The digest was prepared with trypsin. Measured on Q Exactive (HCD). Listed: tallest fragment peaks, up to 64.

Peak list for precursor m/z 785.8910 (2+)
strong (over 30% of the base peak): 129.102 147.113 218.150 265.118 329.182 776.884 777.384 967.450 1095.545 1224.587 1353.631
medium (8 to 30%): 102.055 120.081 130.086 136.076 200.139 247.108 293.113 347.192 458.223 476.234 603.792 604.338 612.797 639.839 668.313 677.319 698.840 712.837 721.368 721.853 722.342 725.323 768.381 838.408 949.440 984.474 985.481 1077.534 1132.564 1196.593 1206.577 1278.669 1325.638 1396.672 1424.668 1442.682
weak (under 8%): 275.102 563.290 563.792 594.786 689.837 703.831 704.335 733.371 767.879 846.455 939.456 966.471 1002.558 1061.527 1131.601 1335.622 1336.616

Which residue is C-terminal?
Lysine, written K.

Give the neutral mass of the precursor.
1569.767 Da, obtained as 2 × (m/z − 1.00728).

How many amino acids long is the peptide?
The peptide has 12 residues.

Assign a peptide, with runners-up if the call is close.
EYFERLEKEEAK, probability 99%

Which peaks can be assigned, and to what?
  102.055 a1
  120.081 immonium F
  129.102 y1-H2O
  130.086 y1-NH3
  136.076 immonium Y
  147.113 y1
  200.139 y2-H2O
  218.150 y2
  265.118 a2
  275.102 b2-H2O
  293.113 b2
  329.182 y3-H2O
  347.192 y3
  458.223 y4-H2O
  476.234 y4
  603.792 b9-H2O++
  612.797 b9++
  639.839 y10++
  668.313 b10-H2O++
  677.319 b10++
  703.831 b11-H2O++
  704.335 b11-H2O++ M+1
  712.837 b11++
  721.368 y11++
  725.323 b5
  733.371 y6
  776.884 precursor-H2O++
  777.384 precursor-NH3++
  838.408 b6
  846.455 y7
  939.456 a7
  949.440 b7-H2O
  967.450 b7
  1002.558 y8
  1077.534 b8-H2O
  1095.545 b8
  1131.601 y9
  1196.593 a9
  1206.577 b9-H2O
  1224.587 b9
  1278.669 y10
  1325.638 a10
  1335.622 b10-H2O
  1336.616 b10-H2O M+1
  1353.631 b10
  1396.672 a11
  1424.668 b11

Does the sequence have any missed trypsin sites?
n = 2; after R5 and K8.

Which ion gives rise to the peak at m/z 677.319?
The ion b10++ gives the peak at m/z 677.319; it corresponds to the first 10 residues (EYFERLEKEE), charge 2+.

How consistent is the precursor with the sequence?
From the calculated m/z, 785.8910, an error of 0.0 ppm follows.